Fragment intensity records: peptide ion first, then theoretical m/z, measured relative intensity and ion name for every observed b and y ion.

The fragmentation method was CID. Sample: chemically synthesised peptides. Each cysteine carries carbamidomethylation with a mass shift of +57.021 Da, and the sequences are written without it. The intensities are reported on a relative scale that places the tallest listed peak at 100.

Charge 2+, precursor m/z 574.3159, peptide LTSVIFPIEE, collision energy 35
215.1390 , 1 (b2)
277.1030 , 3 (y2)
302.1711 , 1 (b3)
390.1871 , 2 (y3)
401.2395 , 4 (b4)
487.2399 , 79 (y4)
514.3235 , 55 (b5)
634.3083 , 100 (y5)
661.3920 , 67 (b6)
747.3923 , 4 (y6)
758.4447 , 1 (b7)
846.4608 , 1 (y7)
871.5287 , 9 (b8)
933.4928 , 1 (y8)
1000.5714 , 10 (b9)
1034.5404 , 1 (y9)

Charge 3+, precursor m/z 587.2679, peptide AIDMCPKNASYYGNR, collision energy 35
175.1190 , 1 (y1)
185.1284 , 3 (b2)
255.1270 , 1 (y4++)
289.1619 , 1 (y2)
300.1554 , 3 (b3)
336.6586 , 2 (y5++)
346.1833 , 10 (y3)
380.1747 , 1 (y6++)
408.6908 , 1 (b7++)
415.6932 , 1 (y7++)
431.1959 , 1 (b4)
465.7122 , 1 (b8++)
472.7147 , 1 (y8++)
501.2308 , 4 (b9++)
509.2467 , 16 (y4)
536.7621 , 1 (y9++)
544.7468 , 6 (b10++)
585.2885 , 1 (y10++)
591.2265 , 1 (b5)
626.2784 , 8 (b11++)
665.3038 , 8 (y11++)
672.3100 , 10 (y5)
688.2793 , 1 (b6)
707.8101 , 8 (b12++)
730.8241 , 10 (y12++)
736.3209 , 1 (b13++)
759.3420 , 6 (y6)
788.3376 , 100 (y13++)
793.3423 , 1 (b14++)
816.3743 , 1 (b7)
830.3792 , 1 (y7)
844.8796 , 1 (y14++)
930.4172 , 1 (b8)
944.4221 , 2 (y8)
1001.4543 , 1 (b9)
1072.5171 , 1 (y9)
1088.4863 , 2 (b10)
1169.5698 , 1 (y10)
1251.5497 , 1 (b11)

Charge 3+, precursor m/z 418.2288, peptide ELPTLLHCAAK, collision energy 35
145.0972 , 1 (y3++)
147.1128 , 2 (y1)
218.1499 , 1 (y2)
225.1125 , 18 (y4++)
243.1339 , 6 (b2)
289.1870 , 2 (y3)
340.1867 , 1 (b3)
350.1840 , 41 (y6++)
406.7260 , 84 (y7++)
441.2344 , 1 (b4)
449.2177 , 1 (y4)
457.2498 , 40 (y8++)
505.7762 , 100 (y9++)
518.2682 , 7 (b9++)
553.7868 , 1 (b10++)
554.3184 , 1 (b5)
562.3182 , 1 (y10++)
586.2766 , 1 (y5)
667.4025 , 1 (b6)
699.3607 , 1 (y6)
812.4447 , 1 (y7)

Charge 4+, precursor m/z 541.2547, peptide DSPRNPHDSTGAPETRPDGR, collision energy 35
174.0873 , 1 (y3++)
175.1190 , 12 (y1)
203.0663 , 4 (b2)
222.6137 , 1 (y4++)
232.1404 , 36 (y2)
234.4612 , 1 (y6+++)
277.4753 , 1 (y7+++)
285.6352 , 3 (b5++)
300.6642 , 2 (y5++)
307.1387 , 1 (b8+++)
333.5053 , 2 (y9+++)
334.1616 , 1 (b6++)
336.1494 , 2 (b9+++)
351.1881 , 90 (y6++)
386.1950 , 3 (y11+++)
388.8391 , 22 (b11+++)
402.6910 , 37 (b7++)
412.5182 , 2 (b12+++)
415.2057 , 3 (y12+++)
444.2201 , 13 (y4)
456.2201 , 13 (b4)
460.2045 , 41 (b8++)
464.2358 , 12 (y8++)
487.8833 , 11 (b14+++)
499.2343 , 22 (y14+++)
503.7205 , 22 (b9++)
528.2651 , 62 (y10++)
531.5853 , 32 (y15+++)
554.2443 , 11 (b10++)
569.5995 , 16 (y16+++)
570.2631 , 17 (b5)
573.5995 , 16 (b16+++)
578.7889 , 26 (y11++)
582.7551 , 42 (b11++)
618.2736 , 22 (b12++)
621.6332 , 12 (y17+++)
622.3049 , 100 (y12++)
644.2928 , 28 (b18+++)
653.9842 , 73 (y18+++)
663.2999 , 6 (b19+++)
666.8000 , 8 (b13++)
667.3158 , 9 (b6)
679.8184 , 42 (y13++)
682.9949 , 8 (y19+++)
701.3689 , 3 (y6)
731.3213 , 42 (b14++)
748.3478 , 11 (y14++)
796.8742 , 2 (y15++)
804.3748 , 4 (b7)
830.4115 , 1 (y7)
853.8957 , 2 (y16++)
859.8957 , 1 (b16++)
908.4221 , 1 (b17++)
919.4017 , 2 (b8)
927.4643 , 1 (y8)
931.9462 , 1 (y17++)
980.4726 , 1 (y18++)
994.4463 , 1 (b19++)
998.5014 , 1 (y9)
1006.4337 , 1 (b9)
1055.5228 , 1 (y10)
1107.4813 , 1 (b10)
1164.5028 , 1 (b11)
1235.5399 , 1 (b12)
1243.6025 , 1 (y12)
1332.5928 , 1 (b13)
1358.6295 , 1 (y13)

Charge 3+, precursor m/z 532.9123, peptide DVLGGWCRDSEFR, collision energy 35
175.1190 , 1 (y1)
215.1026 , 13 (b2)
226.1186 , 1 (y3++)
322.1874 , 1 (y2)
328.1867 , 5 (b3)
385.2082 , 2 (b4)
405.1987 , 1 (y6++)
442.2296 , 1 (b5)
451.2299 , 1 (y3)
472.7240 , 1 (b8++)
485.2140 , 2 (y7++)
538.2620 , 1 (y4)
573.7535 , 1 (b10++)
578.2537 , 3 (y8++)
606.7643 , 8 (y9++)
628.3090 , 1 (b6)
635.2751 , 52 (y10++)
638.2748 , 1 (b11++)
653.2889 , 1 (y5)
691.8171 , 100 (y11++)
711.8090 , 1 (b12++)
741.3513 , 1 (y12++)
788.3396 , 1 (b7)
809.3900 , 1 (y6)
944.4407 , 1 (b8)
1275.5422 , 1 (b11)

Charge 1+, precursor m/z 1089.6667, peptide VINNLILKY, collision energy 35
310.1761 , 1 (y2)
327.2027 , 3 (b3)
423.2602 , 10 (y3)
441.2456 , 15 (b4)
536.3442 , 24 (y4)
554.3297 , 81 (b5)
649.4283 , 17 (y5)
667.4138 , 83 (b6)
763.4713 , 100 (y6)
780.4978 , 48 (b7)
877.5142 , 14 (y7)
908.5928 , 35 (b8)
990.5983 , 2 (y8)

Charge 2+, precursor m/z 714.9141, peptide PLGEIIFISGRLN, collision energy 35
211.1441 , 2 (b2)
246.1448 , 1 (y2)
268.1656 , 4 (b3)
397.2082 , 22 (b4)
402.2459 , 5 (y3)
459.2674 , 38 (y4)
460.2716 , 9 (y8++)
510.2922 , 40 (b5)
546.2994 , 65 (y5)
581.3350 , 1 (y10++)
592.3453 , 67 (b11++)
623.3763 , 56 (b6)
648.8873 , 69 (b12++)
659.3835 , 44 (y6)
666.3877 , 1 (y12++)
770.4447 , 42 (b7)
806.4519 , 100 (y7)
883.5287 , 42 (b8)
919.5359 , 73 (y8)
970.5608 , 32 (b9)
1027.5823 , 2 (b10)
1032.6200 , 21 (y9)
1161.6626 , 3 (y10)
1183.6833 , 14 (b11)
1218.6841 , 21 (y11)
1296.7675 , 3 (b12)
1331.7682 , 1 (y12)

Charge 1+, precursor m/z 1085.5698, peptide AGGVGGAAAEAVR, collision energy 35
342.1772 , 3 (b5)
345.2245 , 60 (y3)
399.1987 , 14 (b6)
470.2358 , 12 (b7)
474.2671 , 10 (y4)
541.2729 , 17 (b8)
545.3042 , 17 (y5)
612.3100 , 16 (b9)
616.3413 , 21 (y6)
687.3784 , 22 (y7)
741.3526 , 36 (b10)
744.3999 , 32 (y8)
801.4213 , 36 (y9)
812.3897 , 49 (b11)
900.4897 , 24 (y10)
911.4581 , 29 (b12)
957.5112 , 100 (y11)
1014.5327 , 18 (y12)

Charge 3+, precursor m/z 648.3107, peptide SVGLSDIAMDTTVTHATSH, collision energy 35
187.1077 , 1 (b2)
208.1004 , 1 (y4++)
243.1088 , 1 (y2)
244.1292 , 1 (b3)
327.1537 , 1 (y6++)
344.1565 , 1 (y3)
357.2133 , 2 (b4)
376.6879 , 1 (y7++)
415.1936 , 1 (y4)
427.2118 , 1 (y8++)
444.2453 , 1 (b5)
477.7356 , 1 (y9++)
535.2491 , 1 (y10++)
552.2525 , 1 (y5)
559.2722 , 1 (b6)
600.7693 , 1 (y11++)
636.2879 , 4 (y12++)
653.3002 , 1 (y6)
672.3563 , 1 (b7)
692.8299 , 3 (y13++)
743.3934 , 1 (b8)
750.3434 , 6 (y14++)
752.3686 , 1 (y7)
764.8692 , 1 (b15++)
793.8594 , 29 (y15++)
800.3878 , 1 (b16++)
850.4014 , 4 (y16++)
850.9116 , 4 (b17++)
853.4163 , 1 (y8)
874.4339 , 1 (b9)
878.9122 , 100 (y17++)
894.4276 , 1 (b18++)
928.4464 , 1 (y18++)
954.4639 , 1 (y9)
989.4608 , 1 (b10)
1069.4908 , 1 (y10)
1090.5085 , 1 (b11)
1191.5562 , 1 (b12)
1200.5314 , 1 (y11)
1271.5685 , 1 (y12)
1290.6246 , 1 (b13)
1528.7312 , 1 (b15)

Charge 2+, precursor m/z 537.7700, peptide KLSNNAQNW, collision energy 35
205.0972 , 31 (y1)
222.1343 , 1 (b4++)
242.1863 , 7 (b2)
279.1557 , 1 (b5++)
314.6743 , 2 (b6++)
319.1401 , 64 (y2)
329.2183 , 6 (b3)
378.7036 , 2 (b7++)
435.7250 , 15 (b8++)
443.2613 , 8 (b4)
447.1987 , 15 (y3)
518.2358 , 11 (y4)
557.3042 , 9 (b5)
628.3413 , 29 (b6)
632.2787 , 6 (y5)
746.3217 , 7 (y6)
756.3999 , 100 (b7)
833.3536 , 11 (y7)
870.4428 , 89 (b8)
946.4377 , 1 (y8)

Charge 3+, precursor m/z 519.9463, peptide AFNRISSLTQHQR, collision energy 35
152.0924 , 1 (y2++)
175.1190 , 17 (y1)
219.1128 , 8 (b2)
220.6219 , 12 (y3++)
245.1321 , 4 (b4++)
284.6512 , 7 (y4++)
303.1775 , 43 (y2)
333.1557 , 6 (b3)
335.1750 , 28 (y5++)
345.1901 , 8 (b6++)
388.7061 , 8 (b7++)
391.7170 , 12 (y6++)
435.2330 , 19 (y7++)
440.2365 , 100 (y3)
445.2481 , 9 (b8++)
478.7491 , 14 (y8++)
489.2568 , 36 (b4)
495.7720 , 23 (b9++)
535.2911 , 7 (y9++)
559.8013 , 7 (b10++)
568.2950 , 76 (y4)
602.3409 , 14 (b5)
613.3416 , 10 (y10++)
628.3307 , 30 (b11++)
669.3427 , 86 (y5)
670.3631 , 94 (y11++)
689.3729 , 25 (b6)
692.3600 , 30 (b12++)
743.8973 , 9 (y12++)
776.4050 , 39 (b7)
782.4268 , 9 (y6)
869.4588 , 8 (y7)
889.4890 , 38 (b8)
956.4908 , 4 (y8)
990.5367 , 10 (b9)
1118.5953 , 16 (b10)

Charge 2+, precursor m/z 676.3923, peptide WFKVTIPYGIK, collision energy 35
260.1969 , 2 (y2)
289.1708 , 17 (y5++)
317.2183 , 6 (y3)
334.1550 , 13 (b2)
388.2287 , 1 (b6++)
396.2367 , 1 (y7++)
436.7551 , 1 (b7++)
462.2500 , 10 (b3)
480.2816 , 2 (y4)
509.8184 , 46 (y9++)
546.7975 , 1 (b9++)
561.3184 , 44 (b4)
577.3344 , 47 (y5)
583.3526 , 11 (y10++)
603.3395 , 1 (b10++)
662.3661 , 7 (b5)
690.4185 , 16 (y6)
775.4501 , 17 (b6)
791.4662 , 100 (y7)
872.5029 , 4 (b7)
890.5346 , 97 (y8)
1018.6295 , 49 (y9)
1035.5662 , 2 (b8)
1092.5876 , 3 (b9)
1165.6980 , 3 (y10)
1205.6718 , 7 (b10)

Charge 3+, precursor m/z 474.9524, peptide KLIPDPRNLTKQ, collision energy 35
147.0764 , 1 (y1)
178.1388 , 1 (b3++)
242.1863 , 1 (b2)
245.1552 , 1 (y4++)
275.1714 , 1 (y2)
284.1787 , 1 (b5++)
302.1767 , 1 (y5++)
355.2704 , 2 (b3)
376.2191 , 1 (y3)
380.2272 , 1 (y6++)
428.7536 , 100 (y7++)
452.3231 , 1 (b4)
489.3031 , 1 (y4)
524.3191 , 1 (b9++)
534.7935 , 1 (y9++)
567.3501 , 47 (b5)
574.8430 , 1 (b10++)
591.3355 , 1 (y10++)
603.3461 , 1 (y5)
638.8904 , 1 (b11++)
647.8775 , 4 (y11++)
664.4028 , 1 (b6)
820.5040 , 1 (b7)
856.4999 , 1 (y7)
1047.6310 , 1 (b9)
1068.5796 , 1 (y9)
1148.6786 , 1 (b10)

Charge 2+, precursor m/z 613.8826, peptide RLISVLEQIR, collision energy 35
175.1190 , 7 (y1)
270.1924 , 5 (b2)
285.1921 , 3 (b5++)
288.2030 , 8 (y2)
329.6978 , 1 (y5++)
379.2320 , 1 (y6++)
383.2765 , 9 (b3)
406.2554 , 5 (b7++)
416.2616 , 62 (y3)
422.7480 , 2 (y7++)
470.2847 , 10 (b8++)
470.3085 , 10 (b4)
479.2900 , 4 (y8++)
535.8320 , 6 (y9++)
545.3042 , 9 (y4)
569.3770 , 49 (b5)
658.3882 , 17 (y5)
682.4610 , 53 (b6)
757.4567 , 12 (y6)
811.5036 , 100 (b7)
844.4887 , 40 (y7)
939.5622 , 71 (b8)
957.5728 , 50 (y8)
1052.6462 , 46 (b9)
1070.6569 , 71 (y9)